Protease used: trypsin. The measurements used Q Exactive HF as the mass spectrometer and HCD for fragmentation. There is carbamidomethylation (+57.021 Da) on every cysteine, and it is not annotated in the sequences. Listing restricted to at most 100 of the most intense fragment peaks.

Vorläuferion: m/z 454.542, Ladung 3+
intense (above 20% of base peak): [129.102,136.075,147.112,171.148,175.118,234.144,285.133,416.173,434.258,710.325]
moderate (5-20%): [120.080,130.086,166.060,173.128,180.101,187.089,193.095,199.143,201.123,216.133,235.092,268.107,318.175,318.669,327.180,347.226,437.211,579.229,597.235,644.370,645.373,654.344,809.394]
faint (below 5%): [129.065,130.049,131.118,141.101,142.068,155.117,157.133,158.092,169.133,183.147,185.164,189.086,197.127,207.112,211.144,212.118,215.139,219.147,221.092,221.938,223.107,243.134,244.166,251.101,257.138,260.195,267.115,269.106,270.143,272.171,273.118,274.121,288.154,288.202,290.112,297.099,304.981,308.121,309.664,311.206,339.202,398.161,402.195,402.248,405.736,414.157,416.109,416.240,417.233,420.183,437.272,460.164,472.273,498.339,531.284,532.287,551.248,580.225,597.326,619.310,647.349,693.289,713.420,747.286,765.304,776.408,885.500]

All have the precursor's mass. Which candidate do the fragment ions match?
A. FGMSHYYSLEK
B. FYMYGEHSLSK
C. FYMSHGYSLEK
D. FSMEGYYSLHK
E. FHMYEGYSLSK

FHMYEGYSLSK, candidate E. Matches (b and y ions) = 1 for A, 4 for B, 1 for C, 2 for D and 10 for E.

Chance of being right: 0.99
What each peak is: y1 (147.11), y2 (234.14), y3 (347.23), y4 (434.26), y5 (597.33), y6 (654.34), b2 (285.13), b3 (416.17), b4 (579.23), b6 (765.30), y1-H2O (129.10), y1-NH3 (130.09), y2-H2O (216.13), y4-NH3 (417.23), y6-H2O²⁺ (318.67), b3-H2O (398.16), b6-H2O (747.29), a2 (257.14), internal SL-CO (173.13), internal GY-CO (193.10), internal SL (201.12), internal GY (221.09), internal YS-CO (223.11), internal YS (251.10), internal HM (269.11), internal SLS-H2O (270.14), internal SLS (288.15), internal GYS-H2O (290.11), internal GYS (308.12), F immonium (120.08), Y immonium (136.08)